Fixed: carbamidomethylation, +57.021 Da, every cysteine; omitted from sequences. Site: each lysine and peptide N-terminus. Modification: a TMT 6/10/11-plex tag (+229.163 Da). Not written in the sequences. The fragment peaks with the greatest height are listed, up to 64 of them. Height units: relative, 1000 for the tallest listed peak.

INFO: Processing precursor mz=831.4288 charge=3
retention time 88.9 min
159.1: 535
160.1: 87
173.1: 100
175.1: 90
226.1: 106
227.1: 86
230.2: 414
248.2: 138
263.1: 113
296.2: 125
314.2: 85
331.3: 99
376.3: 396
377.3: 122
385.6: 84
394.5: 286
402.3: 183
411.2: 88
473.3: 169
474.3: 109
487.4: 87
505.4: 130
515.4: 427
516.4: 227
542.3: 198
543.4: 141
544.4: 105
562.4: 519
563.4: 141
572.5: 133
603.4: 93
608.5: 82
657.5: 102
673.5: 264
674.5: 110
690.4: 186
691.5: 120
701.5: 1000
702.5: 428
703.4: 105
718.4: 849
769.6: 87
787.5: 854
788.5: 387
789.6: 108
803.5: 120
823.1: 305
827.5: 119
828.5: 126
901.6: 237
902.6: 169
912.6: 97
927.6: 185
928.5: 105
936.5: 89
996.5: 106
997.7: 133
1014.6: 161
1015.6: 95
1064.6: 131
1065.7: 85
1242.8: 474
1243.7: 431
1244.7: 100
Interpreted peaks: 376.3 = y1 +K, 505.4 = y2 +E, 562.4 = y3 +G, 690.4 = y4 +Q, 787.5 = y5 +P, 394.5 = y5^2+, 901.6 = y6 +N, 1064.6 = y7 +Y, 331.3 = b1 +T, 402.3 = b2 +A, 515.4 = b3 +I, 572.5 = b4 +G, 701.5 = b5 +E, 927.6 = b7 +PE, 1014.6 = b8 +S, 1242.8 = b10 +ID, 996.5 = b8-H2O, 487.4 = a3 or y2-H2O, 673.5 = y4-NH3 or a5, 159.1 = imm. W, 377.3 = y1 M+1, 563.4 = y3 M+1, 702.5 = b5 M+1, 788.5 = y5 M+1, 902.6 = y6 M+1, 928.5 = b7 M+1, 1015.6 = b8 M+1, 1065.7 = y7 M+1, 1243.7 = b10 M+1
Possible sequences:
1. TAIGEPESIDWYNPQGEK, 0.99
Modifications: only the fixed ones
Molecular formula: C106[13C]8H172N24[15N]2O36
Calculated monoisotopic mass: 2491.2637 Da
Error: +0.4 ppm
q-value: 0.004
Order not shown by the fragments: P6-E7, I9-D10

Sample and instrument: The material is from Homo sapiens. enzyme=trypsin. Measured on Orbitrap Fusion (HCD). MS2 resolution: low (0.5 m/z tolerance).